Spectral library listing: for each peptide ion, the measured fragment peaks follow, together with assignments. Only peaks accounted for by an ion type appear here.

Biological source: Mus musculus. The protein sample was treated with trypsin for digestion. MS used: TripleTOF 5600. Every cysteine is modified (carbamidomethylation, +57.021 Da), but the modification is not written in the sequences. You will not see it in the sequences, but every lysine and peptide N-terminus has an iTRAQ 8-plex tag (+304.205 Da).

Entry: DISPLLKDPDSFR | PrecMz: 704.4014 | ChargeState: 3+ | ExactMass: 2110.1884
| Ion m/z | intensity [%] | label |
| ---: | ---: | ---: |
| 175.1175 | 17 | y1 |
| 183.1487 | 4 | PL-CO internal |
| 211.1425 | 5 | PL internal |
| 213.0877 | 4 | DP internal |
| 300.1178 | 6 | PDS internal |
| 409.2179 | 40 | y3 |
| 420.2337 | 48 | b1 |
| 505.3283 | 4 | a2 |
| 507.2285 | 4 | y4-NH3 |
| 533.3266 | 7 | b2 |
| 602.3397 | 12 | b3-H2O |
| 603.2901 | 6 | y5-H2O |
| 604.2621 | 7 | y5-NH3 |
| 620.3549 | 16 | b3 |
| 621.2975 | 100 | y5 |
| 717.4068 | 4 | b4 |
| 736.3288 | 9 | y6 |
| 802.4918 | 4 | a5 |
| 830.4850 | 5 | b5 |
| 871.5482 | 5 | PLLKD internal |
| 1168.6290 | 3 | y7 |
| 1281.7042 | 4 | y8 |
| 1490.9070 | 8 | b8 |
| 1491.8384 | 4 | y10 |
| 1578.8567 | 3 | y11 |
Confidence: firm

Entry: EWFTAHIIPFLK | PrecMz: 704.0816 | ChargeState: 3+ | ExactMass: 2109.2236
| Ion m/z | intensity [%] | label |
| ---: | ---: | ---: |
| 110.0723 | 88 | immonium H |
| 305.2117 | 33 | whole tag |
| 423.2317 | 18 | TAHI internal |
| 434.2558 | 61 | b1 |
| 451.3184 | 94 | y1 |
| 538.7775 | 45 | b6++ |
| 564.4000 | 65 | y2 |
| 620.3293 | 26 | b2 |
| 767.3909 | 20 | b3 |
| 808.5191 | 100 | y4 |
| 850.4354 | 24 | b4-H2O |
| 868.4401 | 28 | b4 |
| 921.4923 | 32 | b5-H2O |
| 939.4903 | 100 | b5 |
| 1076.5568 | 36 | b6 |
| 1242.7657 | 27 | y8 |
Confidence: firm

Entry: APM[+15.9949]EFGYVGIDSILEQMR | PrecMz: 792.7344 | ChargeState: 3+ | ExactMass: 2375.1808
| Ion m/z | intensity [%] | label |
| ---: | ---: | ---: |
| 136.0764 | 49 | immonium Y |
| 143.1183 | 10 | GI-CO internal |
| 158.0897 | 9 | y1-NH3 |
| 171.1100 | 9 | GI internal |
| 175.1176 | 18 | y1 |
| 201.1232 | 7 | SI internal |
| 229.1182 | 7 | ID internal |
| 245.0957 | 8 | PM[+15.9949] internal |
| 289.1353 | 7 | y2-NH3 |
| 305.2135 | 8 | whole tag |
| 306.1548 | 8 | y2 |
| 374.1338 | 13 | PM[+15.9949]E internal |
| 376.2478 | 100 | b1 |
| 434.2130 | 10 | y3 |
| 546.2359 | 9 | y4-NH3 |
| 563.2542 | 15 | y4 |
| 620.3340 | 16 | b3 |
| 676.3446 | 37 | y5 |
| 685.3735 | 8 | b4-CH4SO |
| 749.3823 | 24 | b4 |
| 789.4335 | 18 | y6 |
| 876.4624 | 45 | y7 |
| 896.4393 | 12 | b5 |
| 953.4789 | 36 | b6 |
| 991.4816 | 31 | y8 |
| 1052.5325 | 11 | b7-CH4SO |
| 1116.5258 | 31 | b7 |
| 1143.5815 | 9 | y10-H2O |
| 1161.5868 | 54 | y10 |
| 1215.6042 | 9 | b8 |
| 1260.6858 | 7 | y11 |
Confidence: firm